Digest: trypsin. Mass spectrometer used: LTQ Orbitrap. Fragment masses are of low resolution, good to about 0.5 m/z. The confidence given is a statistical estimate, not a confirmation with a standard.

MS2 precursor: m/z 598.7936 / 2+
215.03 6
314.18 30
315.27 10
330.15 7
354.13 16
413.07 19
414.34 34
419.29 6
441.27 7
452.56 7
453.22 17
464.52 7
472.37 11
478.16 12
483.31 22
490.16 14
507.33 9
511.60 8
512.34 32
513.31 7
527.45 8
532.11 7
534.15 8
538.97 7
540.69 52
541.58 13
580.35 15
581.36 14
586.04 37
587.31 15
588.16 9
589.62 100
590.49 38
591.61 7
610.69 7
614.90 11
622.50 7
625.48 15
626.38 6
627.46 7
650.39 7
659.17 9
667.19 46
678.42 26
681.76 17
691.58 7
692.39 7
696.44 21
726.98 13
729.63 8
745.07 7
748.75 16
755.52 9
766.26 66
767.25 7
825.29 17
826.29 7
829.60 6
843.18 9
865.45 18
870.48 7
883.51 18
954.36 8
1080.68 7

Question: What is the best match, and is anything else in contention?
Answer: ELEEALVVS(+79.97)K
Reliability: 99%

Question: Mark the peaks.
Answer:
314.18: y2
354.13: b3-H2O
414.34: y4-H3PO4
483.31: b4-H2O
512.34: y4
513.31: y4 13C
527.45: y5-H3PO4
589.62: precursor-H2O^2+
625.48: y5
626.38: y5 13C
678.42: y6-H2O
696.44: y6
865.45: b8-H2O
883.51: b8

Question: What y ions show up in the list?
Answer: y2, y4, y5 and y6.

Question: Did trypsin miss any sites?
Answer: None.